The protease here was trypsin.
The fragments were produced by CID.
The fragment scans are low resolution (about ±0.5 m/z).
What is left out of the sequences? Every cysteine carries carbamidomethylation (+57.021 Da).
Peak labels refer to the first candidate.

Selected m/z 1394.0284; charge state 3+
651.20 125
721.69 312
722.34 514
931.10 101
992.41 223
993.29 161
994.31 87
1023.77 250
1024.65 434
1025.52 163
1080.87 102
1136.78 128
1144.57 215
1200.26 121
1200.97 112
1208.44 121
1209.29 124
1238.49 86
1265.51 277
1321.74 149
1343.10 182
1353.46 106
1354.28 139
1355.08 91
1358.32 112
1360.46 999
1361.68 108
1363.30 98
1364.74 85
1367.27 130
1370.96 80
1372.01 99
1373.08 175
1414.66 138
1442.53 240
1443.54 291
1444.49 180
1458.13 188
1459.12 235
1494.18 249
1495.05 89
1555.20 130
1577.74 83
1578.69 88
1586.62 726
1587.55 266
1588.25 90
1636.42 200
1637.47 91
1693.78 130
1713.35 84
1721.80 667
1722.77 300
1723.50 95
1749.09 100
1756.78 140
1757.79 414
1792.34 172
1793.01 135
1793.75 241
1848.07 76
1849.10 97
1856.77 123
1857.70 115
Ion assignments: [(1442.53, "y12"), (931.10, "y16^2"), (1080.87, "y19^2"), (1144.57, "y20^2"), (1321.74, "y23^2"), (1414.66, "y25^2"), (1458.13, "y26^2"), (1494.18, "y27^2"), (1586.62, "y29^2"), (1721.80, "y32^2"), (1792.34, "y34^2"), (1856.77, "y35^2"), (722.34, "b7-NH3 or y12^2"), (1208.44, "y10 or y21^2"), (1265.51, "b13 or y22^2"), (1756.78, "y33^2 or y15-NH3")]
Peptide: QNLLQAAGNVGQASGELLQQIGESDTDPHFQDVLM(ox)QLAK [0.90]
Mods: oxidation on M35
Elemental formula: C178H287N51O63S
Theoretical neutral mass: 4179.0543 Da
Precursor neutral mass: 4179.063 Da
Order taken from the database: Q1-L4, G8-V10, G11-Q12, G15-E16, L17-Q19, I21-E23, S24-D27, P28-K39